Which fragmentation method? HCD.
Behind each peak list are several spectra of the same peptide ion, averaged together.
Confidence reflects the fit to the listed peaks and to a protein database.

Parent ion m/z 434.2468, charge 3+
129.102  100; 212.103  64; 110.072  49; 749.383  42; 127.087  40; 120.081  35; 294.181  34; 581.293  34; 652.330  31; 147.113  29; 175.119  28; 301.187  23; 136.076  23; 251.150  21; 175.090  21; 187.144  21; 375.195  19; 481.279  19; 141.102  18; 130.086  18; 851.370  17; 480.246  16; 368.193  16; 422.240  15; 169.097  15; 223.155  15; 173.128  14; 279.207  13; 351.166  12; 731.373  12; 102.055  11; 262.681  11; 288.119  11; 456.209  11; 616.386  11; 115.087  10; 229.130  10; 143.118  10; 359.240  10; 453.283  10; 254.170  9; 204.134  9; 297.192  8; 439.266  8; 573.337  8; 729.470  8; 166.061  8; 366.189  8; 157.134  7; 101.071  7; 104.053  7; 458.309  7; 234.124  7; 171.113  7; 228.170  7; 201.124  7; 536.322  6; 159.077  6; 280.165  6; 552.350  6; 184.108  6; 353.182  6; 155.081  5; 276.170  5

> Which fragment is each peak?
129.102 y1-H2O, 749.383 y7, 120.081 immonium F, 294.181 y2, 581.293 y5, 652.330 y6, 147.113 y1, 375.195 y7^2, 130.086 y1-NH3, 480.246 y4, 422.240 b4-NH3, 731.373 y7-H2O, 102.055 immonium E, 288.119 internal TGE, 456.209 internal PATGE, 453.283 internal KPNI, 439.266 b4, 366.189 y7-H2O^2, 228.170 b2, 552.350 b5, 276.170 y2-H2O

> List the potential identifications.
VKPNIPATGEFK
Probability: 99%

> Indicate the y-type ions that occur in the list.
y1, y2, y4, y5, y6 and y7.